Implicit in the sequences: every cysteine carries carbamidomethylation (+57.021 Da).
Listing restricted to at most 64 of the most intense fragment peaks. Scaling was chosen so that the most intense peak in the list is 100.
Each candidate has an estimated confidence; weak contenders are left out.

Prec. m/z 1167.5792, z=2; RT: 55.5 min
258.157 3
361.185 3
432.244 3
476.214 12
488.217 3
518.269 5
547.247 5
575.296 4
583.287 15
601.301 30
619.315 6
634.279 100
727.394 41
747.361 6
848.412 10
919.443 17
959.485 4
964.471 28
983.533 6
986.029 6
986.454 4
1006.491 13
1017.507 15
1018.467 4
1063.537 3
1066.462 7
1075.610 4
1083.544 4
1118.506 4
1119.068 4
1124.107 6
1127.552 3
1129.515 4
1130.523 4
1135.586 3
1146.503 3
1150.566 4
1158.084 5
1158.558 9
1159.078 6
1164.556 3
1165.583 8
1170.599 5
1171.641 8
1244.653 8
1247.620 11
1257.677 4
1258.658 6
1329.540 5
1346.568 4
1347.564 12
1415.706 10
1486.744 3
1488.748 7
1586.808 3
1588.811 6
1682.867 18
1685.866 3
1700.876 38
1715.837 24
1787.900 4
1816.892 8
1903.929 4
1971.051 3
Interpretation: AVM(+15.99)ISTPEEITQVATISAN(+0.98)GER
ID confidence: almost certain
Could also be: nothing close
Modifications: oxidation on M3 and deamidation on N19 | Theoretical neutral mass: 2333.1421 Da | Precursor error: +0.8 ppm | Explained intensity: 53% | Bond coverage: 11 of 21 | Observed mass: 2333.144 Da | Order taken from the database: A1-I4, P7-I10, T11-V13, G20-R22
What each peak is:
361.19  y3
476.21  y4
518.27  b5
547.25  y5
601.30  b6-H2O
619.32  b6
634.28  y6
747.36  y7
848.41  y8
919.44  y9
1158.56  p-H2O(2+)
1159.08  p-NH3(2+)
1247.62  y12
1415.71  b13
1486.74  b14
1682.87  b16-H2O
1700.88  b16
1715.84  y16
1787.90  b17
1816.89  y17
1903.93  y18

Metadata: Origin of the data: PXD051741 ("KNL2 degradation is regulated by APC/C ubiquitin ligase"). Taxon: Arabidopsis thaliana. The sample: extract: IgG bead affinity purification, in-gel tryptic digest. Protease: trypsin. Instrument = maXis.